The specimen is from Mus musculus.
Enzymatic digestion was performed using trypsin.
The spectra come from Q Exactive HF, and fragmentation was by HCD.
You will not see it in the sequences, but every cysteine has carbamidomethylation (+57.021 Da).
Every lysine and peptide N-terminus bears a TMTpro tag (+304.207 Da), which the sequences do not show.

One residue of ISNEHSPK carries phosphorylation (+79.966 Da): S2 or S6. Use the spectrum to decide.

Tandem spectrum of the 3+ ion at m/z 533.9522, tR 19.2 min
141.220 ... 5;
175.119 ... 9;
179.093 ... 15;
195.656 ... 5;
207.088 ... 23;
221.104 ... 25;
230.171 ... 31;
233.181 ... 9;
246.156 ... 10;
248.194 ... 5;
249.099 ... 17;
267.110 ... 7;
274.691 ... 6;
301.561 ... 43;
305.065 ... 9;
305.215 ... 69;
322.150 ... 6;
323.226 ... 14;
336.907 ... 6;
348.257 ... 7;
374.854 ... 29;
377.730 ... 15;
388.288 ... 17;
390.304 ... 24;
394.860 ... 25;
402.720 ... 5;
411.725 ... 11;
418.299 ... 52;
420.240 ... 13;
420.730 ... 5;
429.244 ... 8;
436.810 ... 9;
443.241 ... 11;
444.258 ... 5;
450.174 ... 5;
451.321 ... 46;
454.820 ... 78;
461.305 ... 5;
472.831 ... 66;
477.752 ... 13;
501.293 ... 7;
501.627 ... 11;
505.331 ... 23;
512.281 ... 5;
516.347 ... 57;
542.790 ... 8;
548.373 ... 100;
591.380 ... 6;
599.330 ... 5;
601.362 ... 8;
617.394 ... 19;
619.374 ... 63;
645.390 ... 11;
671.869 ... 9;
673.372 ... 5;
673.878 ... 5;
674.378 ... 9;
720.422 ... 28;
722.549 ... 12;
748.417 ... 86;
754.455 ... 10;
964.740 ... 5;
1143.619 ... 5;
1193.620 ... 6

The position is S6, as in ISNEHS[Phospho]PK. When tested against b2 at 505.331, b3 at 619.374 and b4 at 748.417, the placement at S6 holds and the placement at S2 does not.

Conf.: 0.99
Explained peaks: 274.691 (y2^2+), 305.215 (cleaved tag), 377.730 (y4-H3PO4^2+), 390.304 (a1), 418.299 (b1), 443.241 (b5^2+), 451.321 (y1), 477.752 (b6-H3PO4^2+), 501.293 (precursor-H3PO4^3+), 501.627 (precursor-H3PO4^3+ iso1), 505.331 (b2), 542.790 (y7-H3PO4^2+), 548.373 (y2), 591.380 (a3), 601.362 (b3-H2O), 617.394 (y3-H3PO4), 619.374 (b3), 720.422 (a4), 748.417 (b4), 754.455 (y4-H3PO4)